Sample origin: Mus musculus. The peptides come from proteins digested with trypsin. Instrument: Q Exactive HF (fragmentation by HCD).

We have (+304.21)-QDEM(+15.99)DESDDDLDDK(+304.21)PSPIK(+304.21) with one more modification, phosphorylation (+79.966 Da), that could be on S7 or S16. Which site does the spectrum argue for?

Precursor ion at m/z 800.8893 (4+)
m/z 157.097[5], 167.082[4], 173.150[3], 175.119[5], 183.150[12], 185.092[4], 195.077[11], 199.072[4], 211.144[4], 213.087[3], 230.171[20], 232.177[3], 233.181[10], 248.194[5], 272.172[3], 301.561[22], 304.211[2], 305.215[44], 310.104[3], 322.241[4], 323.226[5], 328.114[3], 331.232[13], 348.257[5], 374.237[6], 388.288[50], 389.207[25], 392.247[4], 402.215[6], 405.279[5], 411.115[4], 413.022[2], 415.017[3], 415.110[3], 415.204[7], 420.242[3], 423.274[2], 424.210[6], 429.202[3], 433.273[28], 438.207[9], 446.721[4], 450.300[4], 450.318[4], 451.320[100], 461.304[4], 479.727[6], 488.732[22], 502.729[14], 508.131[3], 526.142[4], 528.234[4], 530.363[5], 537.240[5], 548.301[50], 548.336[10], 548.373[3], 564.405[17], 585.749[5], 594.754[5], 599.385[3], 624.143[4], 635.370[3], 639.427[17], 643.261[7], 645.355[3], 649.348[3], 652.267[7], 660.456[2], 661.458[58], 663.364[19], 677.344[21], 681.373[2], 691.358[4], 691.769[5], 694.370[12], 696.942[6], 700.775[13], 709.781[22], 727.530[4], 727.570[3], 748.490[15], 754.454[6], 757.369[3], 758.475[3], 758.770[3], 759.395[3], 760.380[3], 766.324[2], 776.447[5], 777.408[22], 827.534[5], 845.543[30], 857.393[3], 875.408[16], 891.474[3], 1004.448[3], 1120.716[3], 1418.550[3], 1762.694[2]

Putting the modification on S7 matches y6^2 at 639.427, y4 at 748.490 and y5 at 845.543; putting it on S16 does not. The modification is located at S7, i.e. (+304.21)-QDEM(+15.99)DES(+79.97)DDDLDDK(+304.21)PSPIK(+304.21).

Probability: 90%
Peak labels:
- 451.320: y1
- 661.458: y3
- 548.301: b2
- 305.215: tag ion
- 845.543: y5
- 433.273: b1
- 677.344: b3
- 663.364: int. DDK(+304.21)
- 564.405: y2
- 639.427: y6^2
- 875.408: b5-64
- 748.490: y4
- 331.232: y3^2
- 754.454: y8^2
- 696.942: y7^2
- 827.534: y5-18
- 405.279: a1
- 776.447: int. LDDK(+304.21)
- 649.348: a3
- 760.380: b4-64
- 1004.448: b6-64
- 423.274: y5^2